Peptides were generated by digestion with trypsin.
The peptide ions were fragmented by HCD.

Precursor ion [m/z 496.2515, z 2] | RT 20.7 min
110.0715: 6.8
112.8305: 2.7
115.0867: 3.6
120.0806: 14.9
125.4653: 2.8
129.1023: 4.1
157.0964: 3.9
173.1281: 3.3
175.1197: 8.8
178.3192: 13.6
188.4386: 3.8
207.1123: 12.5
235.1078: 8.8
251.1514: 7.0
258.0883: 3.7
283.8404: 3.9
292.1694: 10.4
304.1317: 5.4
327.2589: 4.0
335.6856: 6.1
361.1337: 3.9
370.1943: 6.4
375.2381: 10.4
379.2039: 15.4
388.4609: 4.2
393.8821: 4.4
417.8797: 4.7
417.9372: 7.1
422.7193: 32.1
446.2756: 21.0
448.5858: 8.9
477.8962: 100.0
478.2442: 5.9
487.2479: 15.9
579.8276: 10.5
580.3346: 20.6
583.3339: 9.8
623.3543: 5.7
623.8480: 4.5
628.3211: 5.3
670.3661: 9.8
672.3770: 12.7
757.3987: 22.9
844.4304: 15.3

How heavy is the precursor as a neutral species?
A neutral mass of 990.488 Da follows from (m/z − 1.00728) × 2.

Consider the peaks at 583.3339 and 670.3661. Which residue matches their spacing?
Observed difference: 87.0322. Matching residue: serine (S). Residue mass: 87.0320.

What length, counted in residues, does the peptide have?
9 residues.

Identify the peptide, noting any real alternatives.
FSSSHASLR
Confidence: 99%

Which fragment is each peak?
y(1) 175.12
y(3) 375.24
y(4) 446.28
y(5) 583.33
y(5) 2+ 292.17
y(6) 670.37
y(6) 2+ 335.69
y(7) 757.40
y(7) 2+ 379.20
y(8) 844.43
y(8) 2+ 422.72
b(2) 235.11
y(7)-H2O 2+ 370.19
b(3)-H2O 304.13
a(2) 207.11
prec-H2O 2+ 487.25
immonium H 110.07
immonium F 120.08

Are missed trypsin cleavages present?
Zero.